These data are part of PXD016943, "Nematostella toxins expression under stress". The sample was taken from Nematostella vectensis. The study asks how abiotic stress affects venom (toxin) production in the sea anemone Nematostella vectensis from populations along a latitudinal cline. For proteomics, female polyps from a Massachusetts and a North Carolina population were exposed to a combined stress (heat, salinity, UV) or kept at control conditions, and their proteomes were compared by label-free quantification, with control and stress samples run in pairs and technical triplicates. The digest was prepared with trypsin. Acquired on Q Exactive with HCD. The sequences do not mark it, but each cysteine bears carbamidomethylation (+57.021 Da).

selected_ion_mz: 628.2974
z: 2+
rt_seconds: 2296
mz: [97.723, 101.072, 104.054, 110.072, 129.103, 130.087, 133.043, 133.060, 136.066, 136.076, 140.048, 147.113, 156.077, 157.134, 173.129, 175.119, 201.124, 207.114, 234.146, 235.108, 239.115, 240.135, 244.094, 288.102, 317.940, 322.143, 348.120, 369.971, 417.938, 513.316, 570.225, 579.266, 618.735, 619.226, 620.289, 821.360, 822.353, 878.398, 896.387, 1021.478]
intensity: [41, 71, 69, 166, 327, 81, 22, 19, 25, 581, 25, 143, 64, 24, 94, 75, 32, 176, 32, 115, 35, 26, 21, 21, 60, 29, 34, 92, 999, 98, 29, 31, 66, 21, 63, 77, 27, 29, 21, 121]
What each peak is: y1 (147.11); y2 (234.15); y5 (579.27); y7 (821.36); y9 (1021.48); b2 (235.11); b3 (322.14); y1-H2O (129.10); y1-NH3 (130.09); a2 (207.11); imm Q (101.07); imm Y (136.08)
Top hit: YASLNQTEDSK
Certainty: 0.99
Alternatives: none in contention
Chemical formula: C52H82N14O22; Calculated monoisotopic mass: 1254.5728 Da; Precursor mass error: +5.9 ppm; Share of listed intensity explained: 44%; Bond coverage: 6 of 10; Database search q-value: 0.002; Termini: one end was not made by the enzyme; Residues whose order the peaks leave open: Y1-A2, N5-Q6, T7-D9